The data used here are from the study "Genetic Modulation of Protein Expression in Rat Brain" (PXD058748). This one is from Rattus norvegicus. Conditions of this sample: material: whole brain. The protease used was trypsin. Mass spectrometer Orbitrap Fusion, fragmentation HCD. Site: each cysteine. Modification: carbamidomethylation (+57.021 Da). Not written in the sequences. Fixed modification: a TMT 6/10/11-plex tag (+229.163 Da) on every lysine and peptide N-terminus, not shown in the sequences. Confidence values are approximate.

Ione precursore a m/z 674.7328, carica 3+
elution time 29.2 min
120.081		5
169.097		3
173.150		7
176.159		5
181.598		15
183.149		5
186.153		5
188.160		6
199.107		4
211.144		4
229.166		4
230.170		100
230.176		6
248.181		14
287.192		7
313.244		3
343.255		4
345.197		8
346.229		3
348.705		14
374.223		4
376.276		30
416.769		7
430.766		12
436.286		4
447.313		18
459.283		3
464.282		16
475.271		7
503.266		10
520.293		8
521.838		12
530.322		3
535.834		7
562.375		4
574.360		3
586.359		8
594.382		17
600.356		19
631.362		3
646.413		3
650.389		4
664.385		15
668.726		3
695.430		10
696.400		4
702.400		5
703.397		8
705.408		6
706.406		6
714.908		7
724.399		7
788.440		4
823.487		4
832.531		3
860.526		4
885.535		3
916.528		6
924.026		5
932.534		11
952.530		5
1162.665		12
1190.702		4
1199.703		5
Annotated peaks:
376.276  y1
447.313  y2
594.382  y3
695.430  y4
823.487  y5
952.530  y6
1162.665  y8
287.192  b1
374.223  b2
503.266  b3
860.526  b4
430.766  b4 2+
535.834  b6 2+
1199.703  b7
600.356  b7 2+
664.385  b8 2+
714.908  b9 2+
788.440  b10 2+
346.229  a2
475.271  a3
832.531  a4
668.726  precursor-H2O 3+
120.081  imm F
230.170  whole tag
Peptide matches:
1. GSEKPLEQTFAK | 99%
Elemental formula: C83[13C]12H155N18[15N]3O26; Calculated monoisotopic mass: 2021.1766 Da; Error: -0.0 ppm; Intensity explained: 56%; Bonds covered: 10 of 11; Taxon: Rattus norvegicus; Residues whose order the peaks leave open: P5-L6